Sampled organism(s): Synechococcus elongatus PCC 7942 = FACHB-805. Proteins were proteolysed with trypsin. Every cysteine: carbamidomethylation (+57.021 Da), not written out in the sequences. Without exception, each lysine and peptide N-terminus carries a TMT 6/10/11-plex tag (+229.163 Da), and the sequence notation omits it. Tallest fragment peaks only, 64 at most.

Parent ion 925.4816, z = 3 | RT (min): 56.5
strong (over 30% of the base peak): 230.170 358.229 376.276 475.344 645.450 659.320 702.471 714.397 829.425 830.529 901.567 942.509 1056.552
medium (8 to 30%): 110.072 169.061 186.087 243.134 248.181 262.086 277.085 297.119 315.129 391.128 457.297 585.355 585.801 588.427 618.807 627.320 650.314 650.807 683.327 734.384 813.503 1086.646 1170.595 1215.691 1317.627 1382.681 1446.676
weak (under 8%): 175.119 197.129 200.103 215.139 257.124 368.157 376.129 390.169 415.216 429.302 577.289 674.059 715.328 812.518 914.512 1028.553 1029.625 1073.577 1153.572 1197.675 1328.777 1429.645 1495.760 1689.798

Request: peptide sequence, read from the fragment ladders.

Precursor m/z 925.4816, charge 3+, neutral mass 2773.423 Da.

Take water plus a proton (19.018) as the start and read the y series from the C-terminus:
y1 376.276: +357.258 = K(+229.16)
y2 475.344: +99.068 = V
y3 588.427: +113.083 = L/I
y4 645.450: +57.023 = G
y5 702.471: +57.021 = G
y6 830.529: +128.058 = Q
y7 901.567: +71.038 = A
y8 1029.625: +128.058 = Q
y9 1086.646: +57.021 = G
y10 1215.691: +129.045 = E
y11 1328.777: +113.086 = L/I
From the last y ion to the whole peptide (MH+): 1445.65 = a stretch that the mass alone does not identify

Reading from the N-terminal end, the b series starts at a proton (1.007):
b1 358.229: +357.222 = Q with the terminal +229.16
b2 457.297: +99.068 = V
b3 585.355: +128.058 = Q
b4 714.397: +129.042 = E
b5 829.425: +115.028 = D
b6 942.509: +113.084 = L/I
b7 1056.552: +114.043 = N
b8 1170.595: +114.043 = N
b9 1317.627: +147.032 = M(+15.99)
b10 1446.676: +129.049 = E

Sequence matched: QVQEDLNNM(+15.99)EIEGQAQGGLVK (theoretical mass 2773.432 Da). Note that the steps do not separate L from I.

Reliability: firm, 99%
Interpreted peaks:
- 376.276: y1
- 702.471: y5
- 829.425: b5
- 475.344: y2
- 942.509: b6
- 901.567: y7
- 230.170: whole tag
- 1056.552: b7
- 830.529: y6
- 645.450: y4
- 358.229: b1
- 714.397: b4
- 1170.595: b8
- 1086.646: y9
- 585.355: b3
- 457.297: b2
- 1215.691: y10
- 186.087: int(GQ)
- 277.085: int(M(+15.99)E)
- 813.503: y6-17
- 297.119: int(EGQ-18)
- 588.427: y3
- 1446.676: b10
- 262.086: int(NM(+15.99))
- 1382.681: b10-64
- 243.134: int(EI)
- 315.129: int(EGQ)
- 391.128: int(NM(+15.99)E)
- 1317.627: b9
- 257.124: int(GQA)
- 200.103: int(QA)
- 390.169: int(M(+15.99)EI)
- 215.139: int(EI-28)
- 376.129: int(NNM(+15.99))
- 429.302: a2
- 1153.572: b8-17
- 1029.625: y8
- 1197.675: y10-18
- 1328.777: y11
- 914.512: a6
- 1429.645: b10-17
- 1495.760: b11-64
- 1028.553: a7